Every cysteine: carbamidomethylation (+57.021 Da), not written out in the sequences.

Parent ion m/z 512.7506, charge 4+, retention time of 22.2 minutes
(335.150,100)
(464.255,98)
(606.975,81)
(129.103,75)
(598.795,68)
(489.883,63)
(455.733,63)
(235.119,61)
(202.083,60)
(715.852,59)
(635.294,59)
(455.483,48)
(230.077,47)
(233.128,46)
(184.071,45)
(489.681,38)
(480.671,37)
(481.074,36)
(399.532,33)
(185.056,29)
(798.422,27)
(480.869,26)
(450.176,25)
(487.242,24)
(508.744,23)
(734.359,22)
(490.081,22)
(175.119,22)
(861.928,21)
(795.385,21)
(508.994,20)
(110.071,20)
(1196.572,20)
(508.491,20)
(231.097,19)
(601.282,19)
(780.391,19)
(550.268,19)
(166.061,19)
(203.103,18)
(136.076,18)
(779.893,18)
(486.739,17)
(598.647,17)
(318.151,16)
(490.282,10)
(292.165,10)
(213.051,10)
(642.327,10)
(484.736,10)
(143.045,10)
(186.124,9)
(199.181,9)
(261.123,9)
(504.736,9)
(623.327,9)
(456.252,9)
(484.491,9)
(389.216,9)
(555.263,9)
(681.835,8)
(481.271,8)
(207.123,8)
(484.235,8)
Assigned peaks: y2 at 335.15; y15+++ at 606.98; y10++ at 598.80; y15++++ 13C at 455.73; internal-PH at 235.12; a2 at 202.08; y12++ at 715.85; y5 at 635.29; y15++++ at 455.48; b2 at 230.08; internal-PY-CO at 233.13; y10+++ at 399.53; y3 at 450.18; parent-NH3++++ 13C at 508.74; y6 at 734.36; y1 at 175.12; parent-NH3++++ 13C2 at 508.99; imm(H) at 110.07; y10 at 1196.57; parent-NH3++++ at 508.49; b10++ at 601.28; y13++ 13C at 780.39; y9++ at 550.27; imm(Y) at 136.08; y13++ at 779.89; y5++ at 318.15; internal-YK at 292.17; b2-NH3 at 213.05; internal-GK at 186.12; internal-PY at 261.12; internal-PYKPH at 623.33; internal-PYK at 389.22; internal-PH-CO at 207.12; y16++++ at 484.24
Peptide call: NDPYKPHPHDLVGKDCR [high, 99%]
Molecular formula: C88H134N28O27S
Monoisotopic mass: 2046.9694 Da
Bond coverage: 12 of 16
Source protein: Proto-oncogene c-Rel (REL, Q04864)
Protein positions: 69-85
Stretches of unproven order: P3-Y4, P6-H7, H9-D10, G13-K14

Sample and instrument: Sample from Homo sapiens. Cleaved with trypsin. Tandem mass spectra were obtained by HCD.